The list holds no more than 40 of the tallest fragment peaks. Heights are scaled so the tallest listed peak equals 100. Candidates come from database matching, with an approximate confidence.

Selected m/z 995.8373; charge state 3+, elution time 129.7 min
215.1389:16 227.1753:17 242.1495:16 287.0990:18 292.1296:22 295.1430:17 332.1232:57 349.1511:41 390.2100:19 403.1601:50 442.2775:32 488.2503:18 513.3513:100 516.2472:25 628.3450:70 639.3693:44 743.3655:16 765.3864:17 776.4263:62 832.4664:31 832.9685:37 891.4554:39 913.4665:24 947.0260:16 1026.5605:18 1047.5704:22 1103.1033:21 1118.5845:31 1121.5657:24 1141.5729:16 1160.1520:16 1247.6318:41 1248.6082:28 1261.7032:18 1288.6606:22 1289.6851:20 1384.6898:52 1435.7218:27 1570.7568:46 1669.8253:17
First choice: QGYALLVSDLQQVWHEQVDTSVVSQR 90%
Modifications: none
Elemental formula: C131H205N37O43
Precursor error: -3.1 ppm
Intensity explained: 52%
Cleavages seen: 10 of 25
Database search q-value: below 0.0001
Taxon: Homo sapiens
Measured neutral mass: 2984.490 Da
Residues the ladder does not order: Q1-Y3, A4-S8, D9-Q12, Q17-V18, T20-V23, S24-R26
Ions assigned: int(LL) = 227.1753; int(LQ) = 242.1495; int(GYA) = 292.1296; b3-NH3+ = 332.1232; b3+ = 349.1511; y3+ = 390.2100; b4-NH3+ = 403.1601; b5-NH3+ = 516.2472; b6-H2O+ = 628.3450; y7+ = 776.4263; b8+ = 832.4664; y8+ = 891.4554; y10+ = 1118.5845; y11+ = 1247.6318; y12+ = 1384.6898; y13+ = 1570.7568; y14+ = 1669.8253

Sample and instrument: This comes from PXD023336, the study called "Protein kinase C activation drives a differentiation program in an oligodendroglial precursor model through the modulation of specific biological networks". The origin of the sample is Homo sapiens. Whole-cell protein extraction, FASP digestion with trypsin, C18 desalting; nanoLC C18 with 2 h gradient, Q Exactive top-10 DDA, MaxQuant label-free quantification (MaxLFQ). Recorded for this sample: strain: MO3.13 oligodendroglial cell line; material: cells; treatment: untreated control; medium: DMEM high glucose with 10% FBS. Protease: trypsin. Fragmentation was carried out by HCD, with Q Exactive as the instrument.